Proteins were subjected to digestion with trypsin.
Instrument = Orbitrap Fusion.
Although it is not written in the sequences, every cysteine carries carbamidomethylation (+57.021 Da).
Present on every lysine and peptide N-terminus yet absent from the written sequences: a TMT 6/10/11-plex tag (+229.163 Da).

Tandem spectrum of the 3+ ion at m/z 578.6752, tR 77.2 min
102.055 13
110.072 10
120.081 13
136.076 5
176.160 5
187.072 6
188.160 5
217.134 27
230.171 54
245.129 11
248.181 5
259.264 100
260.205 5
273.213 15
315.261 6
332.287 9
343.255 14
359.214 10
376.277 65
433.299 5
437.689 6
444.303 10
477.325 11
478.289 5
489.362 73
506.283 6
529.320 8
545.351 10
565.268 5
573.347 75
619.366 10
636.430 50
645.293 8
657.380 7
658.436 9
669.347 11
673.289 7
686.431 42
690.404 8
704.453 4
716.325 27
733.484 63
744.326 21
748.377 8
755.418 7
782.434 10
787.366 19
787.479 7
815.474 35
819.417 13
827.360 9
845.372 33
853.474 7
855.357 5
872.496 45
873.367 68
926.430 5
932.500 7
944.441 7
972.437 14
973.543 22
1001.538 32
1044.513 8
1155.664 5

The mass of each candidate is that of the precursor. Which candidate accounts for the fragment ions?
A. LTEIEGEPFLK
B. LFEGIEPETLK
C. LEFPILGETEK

LTEIEGEPFLK, candidate A.

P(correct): 99%
Matched peaks: 376.28 -> y1; 489.36 -> y2; 636.43 -> y3; 733.48 -> y4; 343.26 -> b1; 444.30 -> b2; 573.35 -> b3; 686.43 -> b4; 815.47 -> b5; 872.50 -> b6; 1001.54 -> b7; 315.26 -> a1; 545.35 -> a3; 658.44 -> a4; 787.48 -> a5; 973.54 -> a7; 187.07 -> int EG; 217.13 -> int PF-CO; 245.13 -> int PF; 102.06 -> imm. E; 120.08 -> imm. F; 230.17 -> tag ion